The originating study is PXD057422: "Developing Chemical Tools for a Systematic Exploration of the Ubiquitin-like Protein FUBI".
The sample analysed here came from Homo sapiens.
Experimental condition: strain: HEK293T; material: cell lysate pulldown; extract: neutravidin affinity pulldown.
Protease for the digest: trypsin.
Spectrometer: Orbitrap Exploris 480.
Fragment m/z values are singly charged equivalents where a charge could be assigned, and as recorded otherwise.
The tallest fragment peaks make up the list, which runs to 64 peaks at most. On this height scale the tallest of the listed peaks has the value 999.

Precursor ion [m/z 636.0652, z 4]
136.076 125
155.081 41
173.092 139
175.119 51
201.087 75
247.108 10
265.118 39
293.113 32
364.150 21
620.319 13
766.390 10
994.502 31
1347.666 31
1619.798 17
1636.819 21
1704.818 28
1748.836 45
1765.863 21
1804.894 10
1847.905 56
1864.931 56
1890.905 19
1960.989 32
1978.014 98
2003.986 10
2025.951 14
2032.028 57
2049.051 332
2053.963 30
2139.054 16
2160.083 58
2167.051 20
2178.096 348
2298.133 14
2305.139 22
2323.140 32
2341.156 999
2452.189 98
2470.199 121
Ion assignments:
y1 175.119
y5 766.390
y7 994.502
y12 1636.819
y13 1765.863
y14 1864.931
y15 1978.014
y16 2049.051
y17 2178.096
y18 2341.156
y19 2470.199
b2 201.087
b3 364.150
y4-NH3 620.319
y12-NH3 1619.798
y13-NH3 1748.836
y14-NH3 1847.905
y15-NH3 1960.989
y16-NH3 2032.028
y17-H2O 2160.083
y18-H2O 2323.140
y19-H2O 2452.189
a2 173.092
Q[+0.9840]Y-CO internal 265.118
Q[+0.9840]Y internal 293.113
immonium Y 136.076
Peptide matches:
  AQ[+0.9840]YEALVETNRRDVEEWYIR: 98%
Formula: C112H169N31O37
Calculated mass: 2540.2296 Da
Error: +0.8 ppm
Matched intensity: 92%
Precursor neutral mass: 2540.232 Da
Order not shown by the fragments: T9-D13, V14-E15, E16-I19